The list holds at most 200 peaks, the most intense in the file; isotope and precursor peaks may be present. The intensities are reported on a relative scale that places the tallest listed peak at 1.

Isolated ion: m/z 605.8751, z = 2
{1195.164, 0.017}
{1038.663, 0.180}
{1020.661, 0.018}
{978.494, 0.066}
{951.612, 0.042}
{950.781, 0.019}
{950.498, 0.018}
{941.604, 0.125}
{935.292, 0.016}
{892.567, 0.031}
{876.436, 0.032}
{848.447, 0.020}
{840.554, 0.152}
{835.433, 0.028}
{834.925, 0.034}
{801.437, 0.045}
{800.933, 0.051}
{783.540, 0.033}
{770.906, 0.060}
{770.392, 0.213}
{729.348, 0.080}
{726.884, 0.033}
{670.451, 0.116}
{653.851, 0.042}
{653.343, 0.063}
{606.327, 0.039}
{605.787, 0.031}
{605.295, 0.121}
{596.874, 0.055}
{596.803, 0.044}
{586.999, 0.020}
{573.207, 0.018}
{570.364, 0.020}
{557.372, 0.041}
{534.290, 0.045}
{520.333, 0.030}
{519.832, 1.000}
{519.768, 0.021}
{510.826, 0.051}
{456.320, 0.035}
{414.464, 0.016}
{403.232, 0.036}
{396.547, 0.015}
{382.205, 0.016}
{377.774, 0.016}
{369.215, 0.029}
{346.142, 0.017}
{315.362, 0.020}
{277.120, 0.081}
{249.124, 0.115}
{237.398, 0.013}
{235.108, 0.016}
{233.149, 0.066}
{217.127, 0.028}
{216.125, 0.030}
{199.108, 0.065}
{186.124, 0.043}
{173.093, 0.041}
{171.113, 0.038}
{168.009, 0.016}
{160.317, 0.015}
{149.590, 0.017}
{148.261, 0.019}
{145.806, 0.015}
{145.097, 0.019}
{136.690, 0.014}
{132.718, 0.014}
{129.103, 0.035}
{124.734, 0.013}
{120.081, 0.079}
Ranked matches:
1) ATPTGLLTPIVK (confident, 99%)
Modifications: none | Monoisotopic mass: 1209.7333 Da | Bond coverage: 8 of 11 | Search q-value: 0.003 | Species: Saccharomyces cerevisiae | Neutral mass: 1209.736 Da | Peptide ends: one end was not made by the enzyme
Ion assignments: 129.103 is y1-H2O, 145.097 is a2, 171.113 is GL internal, 173.093 is b2, 199.108 is TP internal, 369.215 is PTGL internal, 456.320 is y4, 510.826 is y10-H2O^2, 519.832 is y10^2, 520.333 is y10^2 isotope, 557.372 is y5, 570.364 is y11^2, 596.874 is precursor-H2O^2, 670.451 is y6, 783.540 is y7, 840.554 is y8, 941.604 is y9, 1020.661 is y10-H2O, 1038.663 is y10

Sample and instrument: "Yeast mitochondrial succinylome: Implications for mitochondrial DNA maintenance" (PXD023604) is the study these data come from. Organism of origin: Saccharomyces cerevisiae. Recorded for this sample: material: mitochondria (mitoplasts); genotype: wild type; extract: anti-succinyllysine enrichment. Digestion protease: trypsin. The peptide ions were fragmented by HCD; the mass spectrometer was LTQ Orbitrap Elite.